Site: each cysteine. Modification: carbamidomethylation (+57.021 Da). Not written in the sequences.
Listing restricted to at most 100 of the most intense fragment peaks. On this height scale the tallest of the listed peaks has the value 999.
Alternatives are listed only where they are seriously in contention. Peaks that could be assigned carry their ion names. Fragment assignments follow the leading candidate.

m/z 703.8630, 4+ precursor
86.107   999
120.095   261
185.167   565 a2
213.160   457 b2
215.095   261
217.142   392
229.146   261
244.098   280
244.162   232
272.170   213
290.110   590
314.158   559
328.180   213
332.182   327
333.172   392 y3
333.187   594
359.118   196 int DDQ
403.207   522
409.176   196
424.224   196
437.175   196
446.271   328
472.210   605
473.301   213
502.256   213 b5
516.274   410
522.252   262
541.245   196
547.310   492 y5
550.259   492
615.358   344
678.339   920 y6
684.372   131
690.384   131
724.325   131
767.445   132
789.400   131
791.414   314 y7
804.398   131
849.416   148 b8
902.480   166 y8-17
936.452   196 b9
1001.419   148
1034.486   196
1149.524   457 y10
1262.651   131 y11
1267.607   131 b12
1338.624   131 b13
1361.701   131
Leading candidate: LVSSDFISSPFSAVIIDDQIMTIGEK [weak]; or LVSSDFISSPFSAIVIDDQIMTIGEK [very weak]
Different peptides fit this precursor.

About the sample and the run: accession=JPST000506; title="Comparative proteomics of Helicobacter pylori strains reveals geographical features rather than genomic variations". Sample details: organism: Helicobacter pylori. Proteolysis: trypsin.